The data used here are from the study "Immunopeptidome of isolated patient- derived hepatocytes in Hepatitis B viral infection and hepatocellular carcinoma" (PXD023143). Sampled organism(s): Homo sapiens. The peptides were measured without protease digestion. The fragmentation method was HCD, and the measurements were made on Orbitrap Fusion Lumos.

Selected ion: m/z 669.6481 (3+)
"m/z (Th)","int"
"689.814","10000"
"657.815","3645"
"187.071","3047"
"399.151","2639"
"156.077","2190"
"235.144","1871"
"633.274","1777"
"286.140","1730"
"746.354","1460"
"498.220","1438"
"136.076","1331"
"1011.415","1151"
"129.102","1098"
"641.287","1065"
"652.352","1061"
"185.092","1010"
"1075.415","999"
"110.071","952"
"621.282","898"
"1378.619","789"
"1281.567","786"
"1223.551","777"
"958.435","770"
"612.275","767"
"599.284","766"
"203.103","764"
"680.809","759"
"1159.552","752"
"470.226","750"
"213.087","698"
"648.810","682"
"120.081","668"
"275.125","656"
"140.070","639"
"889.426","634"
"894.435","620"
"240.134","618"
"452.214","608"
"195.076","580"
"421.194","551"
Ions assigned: [(156.077, "y_1 +H"), (421.194, "y_3 +QH"), (633.274, "y_5 +PD"), (1281.567, "y_10"), (641.287, "y_10++"), (1378.619, "y_11 +P"), (689.814, "y_11++"), (746.354, "y_12++ +I"), (275.125, "y_2-H2O"), (657.815, "y_11-CH4SO++"), (680.809, "y_11-H2O++"), (213.087, "b_2-H2O"), (399.151, "b_4-H2O"), (498.220, "b_5-H2O"), (203.103, "a_2"), (187.071, "GE internal"), (286.140, "GEV internal"), (599.284, "PPM[Oxidation]KE internal"), (110.071, "imm H"), (120.081, "imm F")]
Interpretation: ETGEVIPPM[Oxidation]KEFPDQHH
Reliability: 90%
Chemical formula: C88H131N23O29S; Protein: NADH dehydrogenase [ubiquinone] 1 beta subcomplex subunit 6 (NDUFB6, O95139); Protein positions: 112-128; Measured neutral mass: 2005.922 Da; Residues whose order the peaks leave open: E1-V5, P8-F12, P13-D14, Q15-H16